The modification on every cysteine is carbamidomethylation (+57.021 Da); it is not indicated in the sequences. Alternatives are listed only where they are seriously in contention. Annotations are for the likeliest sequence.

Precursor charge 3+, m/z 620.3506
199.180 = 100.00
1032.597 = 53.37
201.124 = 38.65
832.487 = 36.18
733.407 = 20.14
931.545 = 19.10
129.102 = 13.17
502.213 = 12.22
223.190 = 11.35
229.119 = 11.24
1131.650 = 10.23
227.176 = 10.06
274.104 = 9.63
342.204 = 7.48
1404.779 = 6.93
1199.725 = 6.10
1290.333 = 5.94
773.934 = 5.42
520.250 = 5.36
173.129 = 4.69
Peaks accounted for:
129.10 → y1-H2O
173.13 → internal LS-CO
199.18 → a2
201.12 → internal LS
227.18 → b2
229.12 → internal ID
274.10 → internal SDA
342.20 → b3
733.41 → y6
832.49 → y7
931.55 → y8
1032.60 → y9
1131.65 → y10
1404.78 → y13
Proposed peptides:
#1 IIDLSDAVTVVSEELKK - almost certain
Calculated monoisotopic mass: 1858.0299 Da; Error: +0.0 ppm; Cleavages seen: 8 of 16; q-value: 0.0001; Precursor neutral mass: 1858.030 Da

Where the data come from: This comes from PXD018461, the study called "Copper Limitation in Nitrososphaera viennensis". This sample is of Nitrososphaera viennensis EN76 origin. Protein cleavage by trypsin. Data were collected on Q Exactive Plus. The peak lists were processed by MaxQuant, which moves fragments of known charge to their 1+ m/z.